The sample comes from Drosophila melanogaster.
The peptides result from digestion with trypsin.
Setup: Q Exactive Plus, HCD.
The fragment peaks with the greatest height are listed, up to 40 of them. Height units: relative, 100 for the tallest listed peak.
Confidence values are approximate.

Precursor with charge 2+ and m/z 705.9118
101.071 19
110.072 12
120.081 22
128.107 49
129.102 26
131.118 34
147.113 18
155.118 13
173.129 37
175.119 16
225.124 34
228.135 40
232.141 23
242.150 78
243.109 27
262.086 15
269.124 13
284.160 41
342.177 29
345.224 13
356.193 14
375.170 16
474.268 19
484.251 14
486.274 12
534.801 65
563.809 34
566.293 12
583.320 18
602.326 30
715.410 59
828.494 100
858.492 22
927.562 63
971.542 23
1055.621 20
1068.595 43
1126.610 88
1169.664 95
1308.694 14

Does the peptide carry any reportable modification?
No, none.

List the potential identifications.
LQNQVILQELGR
Chance of being right: 90%

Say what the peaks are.
101.07 (imm. Q) | 175.12 (y1) | 225.12 (b2-NH3) | 228.14 (internal QV) | 232.14 (y2) | 242.15 (b2) | 243.11 (internal QN) | 342.18 (internal NQV) | 345.22 (y3) | 356.19 (b3) | 474.27 (y4) | 484.25 (b4) | 566.29 (b5-NH3) | 583.32 (b5) | 602.33 (y5) | 715.41 (y6) | 828.49 (y7) | 927.56 (y8) | 1055.62 (y9) | 1169.66 (y10)

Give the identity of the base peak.
Peak m/z 828.494 -> y7: the last 7 residues (ILQELGR), charge 1+.

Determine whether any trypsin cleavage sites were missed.
Zero missed sites.